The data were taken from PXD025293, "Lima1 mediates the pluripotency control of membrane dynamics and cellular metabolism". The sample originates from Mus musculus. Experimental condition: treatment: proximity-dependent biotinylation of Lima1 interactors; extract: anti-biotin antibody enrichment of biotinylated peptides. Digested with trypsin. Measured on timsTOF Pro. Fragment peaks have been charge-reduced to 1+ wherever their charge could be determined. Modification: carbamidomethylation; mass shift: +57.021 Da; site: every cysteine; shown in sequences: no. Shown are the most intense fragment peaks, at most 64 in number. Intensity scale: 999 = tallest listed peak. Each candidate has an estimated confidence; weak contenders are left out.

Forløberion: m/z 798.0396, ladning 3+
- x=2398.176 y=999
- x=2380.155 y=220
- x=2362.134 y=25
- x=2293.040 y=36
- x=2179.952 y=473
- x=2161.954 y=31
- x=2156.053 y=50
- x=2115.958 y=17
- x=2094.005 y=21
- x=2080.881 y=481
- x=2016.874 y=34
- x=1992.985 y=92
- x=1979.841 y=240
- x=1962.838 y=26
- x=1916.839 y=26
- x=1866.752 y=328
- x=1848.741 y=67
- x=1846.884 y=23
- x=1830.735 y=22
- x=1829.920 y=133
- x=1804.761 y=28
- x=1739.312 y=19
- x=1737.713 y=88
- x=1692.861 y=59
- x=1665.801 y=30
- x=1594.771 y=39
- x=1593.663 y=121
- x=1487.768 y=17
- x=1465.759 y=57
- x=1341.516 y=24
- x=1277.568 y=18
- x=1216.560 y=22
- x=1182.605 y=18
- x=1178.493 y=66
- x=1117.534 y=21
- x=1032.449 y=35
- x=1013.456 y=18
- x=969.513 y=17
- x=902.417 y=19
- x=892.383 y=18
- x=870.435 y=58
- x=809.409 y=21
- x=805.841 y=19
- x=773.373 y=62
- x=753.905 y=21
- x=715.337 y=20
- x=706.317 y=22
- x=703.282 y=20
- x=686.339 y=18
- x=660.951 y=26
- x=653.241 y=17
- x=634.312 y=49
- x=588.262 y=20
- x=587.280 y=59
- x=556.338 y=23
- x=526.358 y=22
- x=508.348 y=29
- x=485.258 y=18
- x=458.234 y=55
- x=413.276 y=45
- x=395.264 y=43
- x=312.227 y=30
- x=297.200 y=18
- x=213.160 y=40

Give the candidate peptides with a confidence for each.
{"VLVTIEEDDTVM[Oxidation]EESVESHSK": "confident, 99%"}

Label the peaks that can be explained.
458.23 = y4 | 587.28 = y5 | 686.34 = y6 | 773.37 = y7 | 902.42 = y8 | 1178.49 = y10 | 1277.57 = y11 | 1737.71 = y15 | 1866.75 = y16 | 1979.84 = y17 | 2080.88 = y18 | 2179.95 = y19 | 2293.04 = y20 | 213.16 = b2 | 312.23 = b3 | 413.28 = b4 | 526.36 = b5 | 1013.46 = y9-H2O | 1848.74 = y16-H2O | 1962.84 = y17-NH3 | 2016.87 = y18-CH4SO | 1032.45 = y18-NH3++ | 2115.96 = y19-CH4SO | 2161.95 = y19-H2O | 395.26 = b4-H2O | 508.35 = b5-H2O | 1916.84 = b17-H2O

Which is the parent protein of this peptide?
N-acetylneuraminate-9-phosphate synthase (Nans, Q99J77), residues 335 to 355.

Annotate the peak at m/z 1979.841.
The ion observed at m/z 1979.841 is y17. It represents the last 17 residues (IEEDDTVMEESVESHSK), charge 1+.